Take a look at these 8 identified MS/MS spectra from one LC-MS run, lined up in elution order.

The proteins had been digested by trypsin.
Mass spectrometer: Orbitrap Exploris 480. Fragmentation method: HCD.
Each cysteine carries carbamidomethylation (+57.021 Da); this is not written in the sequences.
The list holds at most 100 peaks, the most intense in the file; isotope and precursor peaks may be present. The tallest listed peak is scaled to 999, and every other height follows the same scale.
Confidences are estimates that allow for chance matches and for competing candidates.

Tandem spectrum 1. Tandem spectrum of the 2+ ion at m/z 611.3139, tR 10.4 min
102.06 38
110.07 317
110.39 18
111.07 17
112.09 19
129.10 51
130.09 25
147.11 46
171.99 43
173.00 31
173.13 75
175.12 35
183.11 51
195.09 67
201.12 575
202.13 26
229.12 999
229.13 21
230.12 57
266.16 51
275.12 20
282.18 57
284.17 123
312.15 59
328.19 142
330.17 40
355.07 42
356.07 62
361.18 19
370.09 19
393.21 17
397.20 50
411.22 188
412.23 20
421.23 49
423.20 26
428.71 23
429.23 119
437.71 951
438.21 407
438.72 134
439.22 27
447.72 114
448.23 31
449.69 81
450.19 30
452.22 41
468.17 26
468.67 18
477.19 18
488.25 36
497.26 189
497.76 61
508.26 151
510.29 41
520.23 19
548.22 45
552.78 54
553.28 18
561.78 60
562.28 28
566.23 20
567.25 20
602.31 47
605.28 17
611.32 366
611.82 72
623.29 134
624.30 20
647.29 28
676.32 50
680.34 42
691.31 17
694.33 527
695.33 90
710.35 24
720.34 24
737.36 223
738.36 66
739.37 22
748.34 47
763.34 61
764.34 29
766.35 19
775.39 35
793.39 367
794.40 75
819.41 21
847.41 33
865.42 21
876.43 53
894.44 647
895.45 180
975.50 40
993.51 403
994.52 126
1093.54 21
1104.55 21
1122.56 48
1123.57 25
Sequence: VEVTVADSHHK (99%)
Error: -1.4 ppm
Matched intensity: 65%
Peak labels:
| m/z | ion |
|---|---|
| 147.11 | y1 +K |
| 284.17 | y2 +H |
| 421.23 | y3 +H |
| 508.26 | y4 +S |
| 623.29 | y5 +D |
| 694.33 | y6 +A |
| 793.39 | y7 +V |
| 397.20 | y7++ |
| 894.44 | y8 +T |
| 447.72 | y8++ |
| 993.51 | y9 +V |
| 497.26 | y9++ |
| 1122.56 | y10 +E |
| 561.78 | y10++ |
| 229.12 | b2 +VE |
| 328.19 | b3 +V |
| 429.23 | b4 +T |
| 129.10 | y1-H2O |
| 130.09 | y1-NH3 |
| 266.16 | y2-H2O |
| 605.28 | y5-H2O |
| 676.32 | y6-H2O |
| 775.39 | y7-H2O |
| 876.43 | y8-H2O |
| 975.50 | y9-H2O |
| 488.25 | y9-H2O++ |
| 1104.55 | y10-H2O |
| 552.78 | y10-H2O++ |
| 411.22 | b4-H2O |
| 510.29 | b5-H2O |
| 201.12 | a2 |
| 602.31 | p-H2O++ |
| 275.12 | internal HH |
| 312.15 | internal EVT-H2O |
| 330.17 | internal EVT |
| 477.19 | internal DSHH |
| 102.06 | E immonium |
| 110.07 | H immonium |
| 111.07 | H immonium M+1 |
| 202.13 | a2 M+1 |
| 230.12 | b2 M+1 |
| 412.23 | b4-H2O M+1 |
| 448.23 | y8++ M+1 |
| 497.76 | y9++ M+1 |
| 553.28 | y10-H2O++ M+1 |
| 562.28 | y10++ M+1 |
| 624.30 | y5 M+1 |
| 695.33 | y6 M+1 |
| 794.40 | y7 M+1 |
| 895.45 | y8 M+1 |
| 994.52 | y9 M+1 |
| 1123.57 | y10 M+1 |

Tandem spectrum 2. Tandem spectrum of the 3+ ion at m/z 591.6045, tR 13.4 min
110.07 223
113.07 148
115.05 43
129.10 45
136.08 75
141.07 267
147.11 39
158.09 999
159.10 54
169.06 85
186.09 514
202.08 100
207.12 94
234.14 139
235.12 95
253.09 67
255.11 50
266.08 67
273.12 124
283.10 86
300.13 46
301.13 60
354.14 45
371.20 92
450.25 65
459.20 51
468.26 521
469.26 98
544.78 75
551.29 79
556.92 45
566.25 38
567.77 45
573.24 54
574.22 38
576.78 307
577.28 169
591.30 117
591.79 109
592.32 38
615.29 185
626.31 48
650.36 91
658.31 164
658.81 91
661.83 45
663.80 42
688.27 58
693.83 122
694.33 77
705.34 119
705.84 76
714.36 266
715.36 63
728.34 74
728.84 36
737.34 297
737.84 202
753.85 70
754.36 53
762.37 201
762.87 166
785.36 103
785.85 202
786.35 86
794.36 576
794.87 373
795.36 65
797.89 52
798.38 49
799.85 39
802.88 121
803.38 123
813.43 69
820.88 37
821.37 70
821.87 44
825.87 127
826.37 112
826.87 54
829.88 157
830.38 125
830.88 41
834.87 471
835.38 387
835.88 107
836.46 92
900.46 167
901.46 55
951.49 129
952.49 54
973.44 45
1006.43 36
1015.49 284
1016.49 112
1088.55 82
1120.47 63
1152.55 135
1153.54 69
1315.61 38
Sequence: NANSAYHDSVVM(ox)PHSK (99%)
Error: -1.8 ppm
Matched intensity: 77%
Protein match: Small ribosomal subunit protein uS8 (rpsH, A0A2A2UIA6)
Peak labels:
| m/z | ion |
|---|---|
| 147.11 | y1 +K |
| 234.14 | y2 +S |
| 371.20 | y3 +H |
| 468.26 | y4 +P |
| 615.29 | y5 +M(ox) |
| 714.36 | y6 +V |
| 813.43 | y7 +V |
| 900.46 | y8 +S |
| 1015.49 | y9 +D |
| 1152.55 | y10 +H |
| 576.78 | y10++ |
| 1315.61 | y11 +Y |
| 658.31 | y11++ |
| 693.83 | y12++ +A |
| 737.34 | y13++ +S |
| 794.36 | y14++ +N |
| 829.88 | y15++ +A |
| 186.09 | b2 +NA |
| 300.13 | b3 +N |
| 129.10 | y1-H2O |
| 450.25 | y4-H2O |
| 551.29 | y5-CH4SO |
| 650.36 | y6-CH4SO |
| 836.46 | y8-CH4SO |
| 951.49 | y9-CH4SO |
| 1088.55 | y10-CH4SO |
| 544.78 | y10-CH4SO++ |
| 567.77 | y10-H2O++ |
| 626.31 | y11-CH4SO++ |
| 661.83 | y12-CH4SO++ |
| 705.34 | y13-CH4SO++ |
| 728.34 | y13-H2O++ |
| 762.37 | y14-CH4SO++ |
| 785.36 | y14-H2O++ |
| 785.85 | y14-NH3++ |
| 797.89 | y15-CH4SO++ |
| 820.88 | y15-H2O++ |
| 821.37 | y15-NH3++ |
| 169.06 | b2-NH3 |
| 283.10 | b3-NH3 |
| 158.09 | a2 |
| 202.08 | internal NS |
| 207.12 | internal PH-CO |
| 235.12 | internal PH |
| 253.09 | internal HD |
| 255.11 | internal ANS-H2O |
| 273.12 | internal ANS |
| 301.13 | internal YH |
| 459.20 | internal SAYH |
| 110.07 | H immonium |
| 136.08 | Y immonium |
| 159.10 | a2 M+1 |
| 469.26 | y4 M+1 |
| 577.28 | y10++ M+1 |
| 658.81 | y11++ M+1 |
| 694.33 | y12++ M+1 |
| 705.84 | y13-CH4SO++ M+1 |
| 715.36 | y6 M+1 |
| 728.84 | y13-H2O++ M+1 |
| 737.84 | y13++ M+1 |
| 762.87 | y14-CH4SO++ M+1 |
| 786.35 | y14-NH3++ M+1 |
| 794.87 | y14++ M+1 |
| 795.36 | y14++ M+2 |
| 798.38 | y15-CH4SO++ M+1 |
| 821.87 | y15-NH3++ M+1 |
| 830.38 | y15++ M+1 |
| 830.88 | y15++ M+2 |
| 901.46 | y8 M+1 |
| 952.49 | y9-CH4SO M+1 |
| 1016.49 | y9 M+1 |
| 1153.54 | y10 M+1 |

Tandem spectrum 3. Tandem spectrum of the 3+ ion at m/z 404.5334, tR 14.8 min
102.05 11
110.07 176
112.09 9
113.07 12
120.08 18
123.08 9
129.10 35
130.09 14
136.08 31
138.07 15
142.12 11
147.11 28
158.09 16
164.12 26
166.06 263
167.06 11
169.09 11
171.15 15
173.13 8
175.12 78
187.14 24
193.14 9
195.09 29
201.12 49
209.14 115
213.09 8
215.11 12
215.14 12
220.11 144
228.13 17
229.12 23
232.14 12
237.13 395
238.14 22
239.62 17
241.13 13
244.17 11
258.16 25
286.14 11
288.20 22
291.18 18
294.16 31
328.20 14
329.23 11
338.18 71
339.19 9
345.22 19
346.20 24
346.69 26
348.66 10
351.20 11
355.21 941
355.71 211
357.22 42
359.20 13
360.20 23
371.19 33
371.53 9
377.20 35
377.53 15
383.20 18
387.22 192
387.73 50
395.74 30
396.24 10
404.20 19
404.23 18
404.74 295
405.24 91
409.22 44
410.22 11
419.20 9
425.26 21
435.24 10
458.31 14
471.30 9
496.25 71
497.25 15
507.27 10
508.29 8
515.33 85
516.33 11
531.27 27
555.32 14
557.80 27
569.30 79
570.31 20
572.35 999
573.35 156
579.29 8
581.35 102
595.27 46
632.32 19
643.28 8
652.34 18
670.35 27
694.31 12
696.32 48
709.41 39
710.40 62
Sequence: TRVPDM(ox)SAYR (90%)
Error: +1.6 ppm
Matched intensity: 10%
Peak labels:
| m/z | ion |
|---|---|
| 175.12 | y1 +R |
| 338.18 | y2 +Y |
| 409.22 | y3 +A |
| 496.25 | y4 +S |
| 643.28 | y5 +M(ox) |
| 258.16 | b2 +TR |
| 357.22 | b3 +V |
| 569.30 | b5 +PD |
| 158.09 | y1-NH3 |
| 239.62 | y4-H2O++ |
| 579.29 | y5-CH4SO |
| 694.31 | y6-CH4SO |
| 241.13 | b2-NH3 |
| 652.34 | b6-CH4SO |
| 329.23 | a3 |
| 383.20 | p-CH4SO+++ |
| 112.09 | R-NH3 immonium |
| 136.08 | Y immonium |
| 339.19 | y2 M+1 |
| 410.22 | y3 M+1 |
| 497.25 | y4 M+1 |
| 570.31 | b5 M+1 |
Likely also present: VHGGILGR (2+, m/z 404.74): y2 232.14, b2 237.13, b3 294.16, y3 345.22, y4 458.31, y5 515.33, y6 572.35, y7 709.41

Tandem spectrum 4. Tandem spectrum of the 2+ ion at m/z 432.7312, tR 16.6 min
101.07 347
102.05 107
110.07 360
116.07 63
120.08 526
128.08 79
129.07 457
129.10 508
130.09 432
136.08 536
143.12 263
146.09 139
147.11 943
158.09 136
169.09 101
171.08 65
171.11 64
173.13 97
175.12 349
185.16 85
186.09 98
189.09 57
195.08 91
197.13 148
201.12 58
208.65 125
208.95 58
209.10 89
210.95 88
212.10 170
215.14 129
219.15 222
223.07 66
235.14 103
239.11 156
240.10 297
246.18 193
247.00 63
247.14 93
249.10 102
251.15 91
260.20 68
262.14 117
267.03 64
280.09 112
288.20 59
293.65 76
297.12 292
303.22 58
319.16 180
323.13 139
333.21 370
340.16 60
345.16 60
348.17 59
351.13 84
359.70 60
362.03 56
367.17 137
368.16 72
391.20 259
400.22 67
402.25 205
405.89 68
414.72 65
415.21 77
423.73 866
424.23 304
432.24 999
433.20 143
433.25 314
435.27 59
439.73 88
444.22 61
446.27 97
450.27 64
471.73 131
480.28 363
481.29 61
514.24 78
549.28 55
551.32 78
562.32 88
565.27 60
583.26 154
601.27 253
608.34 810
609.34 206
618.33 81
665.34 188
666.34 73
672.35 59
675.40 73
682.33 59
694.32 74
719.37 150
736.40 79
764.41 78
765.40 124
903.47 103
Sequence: QQGAFSVK (99%)
Error: -2.6 ppm
Matched intensity: 47%
Protein match: Aminoacyltransferase (C0Q91_15800, D6BBT7)
Peak labels:
| m/z | ion |
|---|---|
| 147.11 | y1 +K |
| 246.18 | y2 +V |
| 333.21 | y3 +S |
| 480.28 | y4 +F |
| 551.32 | y5 +A |
| 608.34 | y6 +G |
| 736.40 | y7 +Q |
| 129.10 | y1-H2O |
| 130.09 | y1-NH3 |
| 719.37 | y7-NH3 |
| 359.70 | y7-H2O++ |
| 239.11 | b2-H2O |
| 240.10 | b2-NH3 |
| 297.12 | b3-NH3 |
| 367.17 | b4-H2O |
| 368.16 | b4-NH3 |
| 514.24 | b5-H2O |
| 601.27 | b6-H2O |
| 101.07 | a1 |
| 423.73 | p-H2O++ |
| 129.07 | internal GA |
| 158.09 | internal QG-CO |
| 186.09 | internal QG |
| 120.08 | F immonium |
| 424.23 | p-H2O++ M+1 |
| 481.29 | y4 M+1 |
| 609.34 | y6 M+1 |

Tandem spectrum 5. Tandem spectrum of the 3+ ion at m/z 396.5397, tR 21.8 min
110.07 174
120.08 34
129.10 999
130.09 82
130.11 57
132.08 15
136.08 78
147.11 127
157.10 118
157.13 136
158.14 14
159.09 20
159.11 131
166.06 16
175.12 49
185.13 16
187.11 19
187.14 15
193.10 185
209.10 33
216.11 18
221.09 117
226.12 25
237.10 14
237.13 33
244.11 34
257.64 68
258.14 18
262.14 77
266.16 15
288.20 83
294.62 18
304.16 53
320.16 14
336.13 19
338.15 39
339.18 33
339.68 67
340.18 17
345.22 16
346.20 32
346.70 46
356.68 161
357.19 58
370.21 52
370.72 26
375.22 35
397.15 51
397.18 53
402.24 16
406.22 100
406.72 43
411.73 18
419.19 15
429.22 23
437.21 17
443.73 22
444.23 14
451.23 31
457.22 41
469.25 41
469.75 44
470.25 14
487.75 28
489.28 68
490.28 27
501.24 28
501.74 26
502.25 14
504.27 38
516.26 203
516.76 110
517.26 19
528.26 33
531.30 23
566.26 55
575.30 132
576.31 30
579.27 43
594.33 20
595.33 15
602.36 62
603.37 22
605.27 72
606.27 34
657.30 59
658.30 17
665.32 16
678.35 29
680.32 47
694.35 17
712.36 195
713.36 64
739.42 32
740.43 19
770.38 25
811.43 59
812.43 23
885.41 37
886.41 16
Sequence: GVGYVHAEIDK (99%)
Error: -0.8 ppm
Matched intensity: 61%
Peak labels:
| m/z | ion |
|---|---|
| 147.11 | y1 +K |
| 262.14 | y2 +D |
| 375.22 | y3 +I |
| 504.27 | y4 +E |
| 575.30 | y5 +A |
| 712.36 | y6 +H |
| 356.68 | y6++ |
| 811.43 | y7 +V |
| 406.22 | y7++ |
| 487.75 | y8++ +Y |
| 516.26 | y9++ +G |
| 157.10 | b2 +GV |
| 130.09 | y1-NH3 |
| 694.35 | y6-H2O |
| 129.10 | a2 |
| 193.10 | internal GY-CO |
| 209.10 | internal HA |
| 221.09 | internal GY |
| 237.13 | internal VH |
| 320.16 | internal VGY |
| 338.15 | internal HAE |
| 437.21 | internal VHAE |
| 451.23 | internal HAEI |
| 457.22 | internal GYVH |
| 110.07 | H immonium |
| 136.08 | Y immonium |
| 130.11 | a2 M+1 |
| 357.19 | y6++ M+1 |
| 406.72 | y7++ M+1 |
| 516.76 | y9++ M+1 |
| 517.26 | y9++ M+2 |
| 576.31 | y5 M+1 |
| 713.36 | y6 M+1 |
| 812.43 | y7 M+1 |

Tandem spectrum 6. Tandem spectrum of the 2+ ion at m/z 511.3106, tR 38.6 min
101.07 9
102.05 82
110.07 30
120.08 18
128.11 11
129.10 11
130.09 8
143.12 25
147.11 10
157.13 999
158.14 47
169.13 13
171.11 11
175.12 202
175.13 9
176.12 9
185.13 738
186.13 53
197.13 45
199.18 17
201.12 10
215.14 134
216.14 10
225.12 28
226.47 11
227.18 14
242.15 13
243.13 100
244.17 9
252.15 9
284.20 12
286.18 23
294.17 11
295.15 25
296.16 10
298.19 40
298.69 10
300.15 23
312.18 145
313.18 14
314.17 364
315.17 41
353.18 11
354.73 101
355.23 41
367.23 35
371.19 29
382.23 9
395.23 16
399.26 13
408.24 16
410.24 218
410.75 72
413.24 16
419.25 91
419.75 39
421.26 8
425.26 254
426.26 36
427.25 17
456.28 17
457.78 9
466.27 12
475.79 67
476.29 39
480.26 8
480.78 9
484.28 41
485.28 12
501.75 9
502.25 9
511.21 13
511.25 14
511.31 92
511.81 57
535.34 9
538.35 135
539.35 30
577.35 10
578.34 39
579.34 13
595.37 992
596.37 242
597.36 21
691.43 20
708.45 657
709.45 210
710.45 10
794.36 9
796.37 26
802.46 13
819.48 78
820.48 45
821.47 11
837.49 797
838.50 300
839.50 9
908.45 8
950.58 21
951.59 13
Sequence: ALELGILHR (99%)
Error: -1.3 ppm
Matched intensity: 95%
Peak labels:
| m/z | ion |
|---|---|
| 175.12 | y1 +R |
| 312.18 | y2 +H |
| 425.26 | y3 +L |
| 538.35 | y4 +I |
| 595.37 | y5 +G |
| 298.19 | y5++ |
| 708.45 | y6 +L |
| 354.73 | y6++ |
| 837.49 | y7 +E |
| 419.25 | y7++ |
| 950.58 | y8 +L |
| 475.79 | y8++ |
| 185.13 | b2 +AL |
| 314.17 | b3 +E |
| 427.25 | b4 +L |
| 484.28 | b5 +G |
| 597.36 | b6 +I |
| 294.17 | y2-H2O |
| 295.15 | y2-NH3 |
| 408.24 | y3-NH3 |
| 578.34 | y5-NH3 |
| 691.43 | y6-NH3 |
| 819.48 | y7-H2O |
| 410.24 | y7-H2O++ |
| 296.16 | b3-H2O |
| 466.27 | b5-H2O |
| 157.13 | a2 |
| 286.18 | a3 |
| 399.26 | a4 |
| 456.28 | a5 |
| 511.31 | p++ |
| 143.12 | internal LG-CO |
| 171.11 | internal LG |
| 199.18 | internal IL-CO |
| 215.14 | internal LE-CO |
| 225.12 | internal LE-H2O |
| 227.18 | internal IL |
| 243.13 | internal LE |
| 284.20 | internal LGI |
| 300.15 | internal ELG |
| 413.24 | internal LELG |
| 421.26 | internal GILH |
| 102.05 | E immonium |
| 110.07 | H immonium |
| 158.14 | a2 M+1 |
| 176.12 | y1 M+1 |
| 186.13 | b2 M+1 |
| 216.14 | internal LE-CO M+1 |
| 298.69 | y5++ M+1 |
| 313.18 | y2 M+1 |
| 315.17 | b3 M+1 |
| 355.23 | y6++ M+1 |
| 410.75 | y7-H2O++ M+1 |
| 419.75 | y7++ M+1 |
| 426.26 | y3 M+1 |
| 476.29 | y8++ M+1 |
| 485.28 | b5 M+1 |
| 511.81 | p++ M+1 |
| 539.35 | y4 M+1 |
| 579.34 | y5-NH3 M+1 |
| 596.37 | y5 M+1 |
| 709.45 | y6 M+1 |
| 710.45 | y6 M+2 |
| 820.48 | y7-H2O M+1 |
| 838.50 | y7 M+1 |
| 839.50 | y7 M+2 |
| 951.59 | y8 M+1 |

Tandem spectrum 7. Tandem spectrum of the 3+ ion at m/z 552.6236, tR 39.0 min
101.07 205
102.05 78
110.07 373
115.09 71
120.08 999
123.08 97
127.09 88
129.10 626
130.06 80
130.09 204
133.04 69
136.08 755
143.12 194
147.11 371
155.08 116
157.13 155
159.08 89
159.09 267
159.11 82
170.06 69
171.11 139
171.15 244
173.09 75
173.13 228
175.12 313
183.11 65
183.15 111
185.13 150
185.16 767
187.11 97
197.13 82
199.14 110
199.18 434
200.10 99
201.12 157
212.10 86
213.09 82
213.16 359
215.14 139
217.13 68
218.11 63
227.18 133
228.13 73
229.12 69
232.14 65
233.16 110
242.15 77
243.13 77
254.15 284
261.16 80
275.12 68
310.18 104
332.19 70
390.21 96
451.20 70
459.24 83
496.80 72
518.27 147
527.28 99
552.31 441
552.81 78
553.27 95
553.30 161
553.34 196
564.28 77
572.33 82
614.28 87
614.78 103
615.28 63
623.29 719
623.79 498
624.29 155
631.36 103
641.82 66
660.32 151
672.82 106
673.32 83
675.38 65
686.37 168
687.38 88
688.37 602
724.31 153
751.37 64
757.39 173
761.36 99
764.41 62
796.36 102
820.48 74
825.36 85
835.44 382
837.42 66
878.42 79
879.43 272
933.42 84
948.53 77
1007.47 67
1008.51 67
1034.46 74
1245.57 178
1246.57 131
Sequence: LVVVPNTHYWDNAK (98%)
Error: +1.3 ppm
Matched intensity: 37%
Peak labels:
| m/z | ion |
|---|---|
| 147.11 | y1 +K |
| 332.19 | y3 +NA |
| 796.36 | y6 +YWD |
| 933.42 | y7 +H |
| 1034.46 | y8 +T |
| 1245.57 | y10 +PN |
| 623.29 | y10++ |
| 672.82 | y11++ +V |
| 213.16 | b2 +LV |
| 129.10 | y1-H2O |
| 130.09 | y1-NH3 |
| 201.12 | y2-NH3 |
| 614.28 | y10-H2O++ |
| 614.78 | y10-NH3++ |
| 185.16 | a2 |
| 110.07 | H immonium |
| 136.08 | Y immonium |
| 159.09 | W immonium |
| 615.28 | y10-NH3++ M+1 |
| 623.79 | y10++ M+1 |
| 624.29 | y10++ M+2 |
| 673.32 | y11++ M+1 |
| 1246.57 | y10 M+1 |

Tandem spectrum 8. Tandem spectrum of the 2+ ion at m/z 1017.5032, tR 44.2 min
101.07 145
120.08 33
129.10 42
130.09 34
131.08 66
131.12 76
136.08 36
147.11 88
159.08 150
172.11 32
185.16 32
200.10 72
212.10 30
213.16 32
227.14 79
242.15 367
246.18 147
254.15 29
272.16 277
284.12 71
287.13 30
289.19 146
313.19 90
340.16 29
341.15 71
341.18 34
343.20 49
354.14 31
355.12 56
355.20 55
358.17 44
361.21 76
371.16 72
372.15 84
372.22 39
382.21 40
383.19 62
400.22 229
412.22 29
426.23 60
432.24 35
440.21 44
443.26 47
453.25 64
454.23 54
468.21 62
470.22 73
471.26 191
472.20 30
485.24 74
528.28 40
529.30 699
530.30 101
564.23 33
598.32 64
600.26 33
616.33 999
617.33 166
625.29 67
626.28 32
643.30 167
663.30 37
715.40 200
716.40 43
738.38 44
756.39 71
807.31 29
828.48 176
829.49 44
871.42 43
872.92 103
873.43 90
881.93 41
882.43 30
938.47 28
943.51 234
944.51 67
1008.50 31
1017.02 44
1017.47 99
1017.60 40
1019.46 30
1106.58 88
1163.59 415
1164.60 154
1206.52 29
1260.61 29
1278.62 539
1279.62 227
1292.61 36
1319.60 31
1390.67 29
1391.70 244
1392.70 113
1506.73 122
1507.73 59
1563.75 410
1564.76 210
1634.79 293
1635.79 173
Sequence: SALQAGDIDGYDLVSPADVK (99%)
Error: -1.7 ppm
Matched intensity: 87%
Peak labels:
| m/z | ion |
|---|---|
| 147.11 | y1 +K |
| 246.18 | y2 +V |
| 361.21 | y3 +D |
| 432.24 | y4 +A |
| 529.30 | y5 +P |
| 616.33 | y6 +S |
| 715.40 | y7 +V |
| 828.48 | y8 +L |
| 943.51 | y9 +D |
| 1106.58 | y10 +Y |
| 1163.59 | y11 +G |
| 1278.62 | y12 +D |
| 1391.70 | y13 +I |
| 1506.73 | y14 +D |
| 1563.75 | y15 +G |
| 1634.79 | y16 +A |
| 881.93 | y17++ +Q |
| 938.47 | y18++ +L |
| 159.08 | b2 +SA |
| 272.16 | b3 +L |
| 400.22 | b4 +Q |
| 471.26 | b5 +A |
| 528.28 | b6 +G |
| 643.30 | b7 +D |
| 756.39 | b8 +I |
| 871.42 | b9 +D |
| 1206.52 | b12 +GYD |
| 1319.60 | b13 +L |
| 129.10 | y1-H2O |
| 130.09 | y1-NH3 |
| 343.20 | y3-H2O |
| 598.32 | y6-H2O |
| 1260.61 | y12-H2O |
| 872.92 | y17-H2O++ |
| 254.15 | b3-H2O |
| 382.21 | b4-H2O |
| 383.19 | b4-NH3 |
| 453.25 | b5-H2O |
| 454.23 | b5-NH3 |
| 625.29 | b7-H2O |
| 626.28 | b7-NH3 |
| 738.38 | b8-H2O |
| 131.08 | a2 |
| 372.22 | a4 |
| 443.26 | a5 |
| 1008.50 | p-H2O++ |
| 172.11 | internal QA-CO |
| 185.16 | internal LV-CO |
| 200.10 | internal QA |
| 213.16 | internal LV |
| 242.15 | internal LQ |
| 284.12 | internal PAD |
| 313.19 | internal ALQ |
| 355.20 | internal VSPA |
| 371.16 | internal SPAD |
| 372.15 | internal QAGD |
| 101.07 | Q immonium |
| 136.08 | Y immonium |
| 530.30 | y5 M+1 |
| 617.33 | y6 M+1 |
| 716.40 | y7 M+1 |
| 829.49 | y8 M+1 |
| 873.43 | y17-H2O++ M+1 |
| 882.43 | y17++ M+1 |
| 944.51 | y9 M+1 |
| 1164.60 | y11 M+1 |
| 1279.62 | y12 M+1 |
| 1392.70 | y13 M+1 |
| 1507.73 | y14 M+1 |
| 1564.76 | y15 M+1 |
| 1635.79 | y16 M+1 |